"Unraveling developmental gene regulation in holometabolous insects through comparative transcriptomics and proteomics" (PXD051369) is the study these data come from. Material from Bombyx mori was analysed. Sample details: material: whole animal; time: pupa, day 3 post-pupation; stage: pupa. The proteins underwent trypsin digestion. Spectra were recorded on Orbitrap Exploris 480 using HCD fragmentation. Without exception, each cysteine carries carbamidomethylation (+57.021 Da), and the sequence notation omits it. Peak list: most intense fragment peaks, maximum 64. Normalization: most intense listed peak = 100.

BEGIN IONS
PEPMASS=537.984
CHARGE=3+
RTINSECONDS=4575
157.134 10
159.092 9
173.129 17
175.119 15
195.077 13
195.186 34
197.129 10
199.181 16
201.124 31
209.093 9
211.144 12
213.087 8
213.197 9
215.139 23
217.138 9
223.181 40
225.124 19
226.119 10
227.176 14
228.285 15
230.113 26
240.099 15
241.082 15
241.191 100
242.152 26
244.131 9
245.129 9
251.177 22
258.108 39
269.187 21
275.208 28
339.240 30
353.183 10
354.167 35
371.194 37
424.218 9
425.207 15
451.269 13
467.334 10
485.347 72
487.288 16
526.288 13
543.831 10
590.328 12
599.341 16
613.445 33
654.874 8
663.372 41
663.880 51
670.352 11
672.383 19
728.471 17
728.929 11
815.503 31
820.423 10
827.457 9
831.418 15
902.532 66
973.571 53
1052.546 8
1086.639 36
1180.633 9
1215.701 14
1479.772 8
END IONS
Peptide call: [+42.0106]-LLQELASSDKPLKK
Estimated probability: 0.80
Other candidates: -
Labelled peaks: 211.144 = PL internal, 230.113 = QE-CO internal, 240.099 = QE-H2O internal, 241.191 = a(2), 242.152 = LQ internal, 244.131 = DK internal, 251.177 = b(2)-H2O, 258.108 = QE internal, 269.187 = b(2), 275.208 = y(2), 339.240 = KPL internal, 353.183 = LQE-H2O internal, 371.194 = LQE internal, 467.334 = y(4)-H2O, 485.347 = y(4), 487.288 = y(9)(2+), 526.288 = b(4), 543.831 = y(10)(2+), 599.341 = y(11)-H2O(2+), 613.445 = y(5), 663.372 = y(12)-H2O(2+), 672.383 = y(12)(2+), 728.471 = y(6), 728.929 = y(13)(2+), 815.503 = y(7), 902.532 = y(8), 973.571 = y(9), 1215.701 = y(11)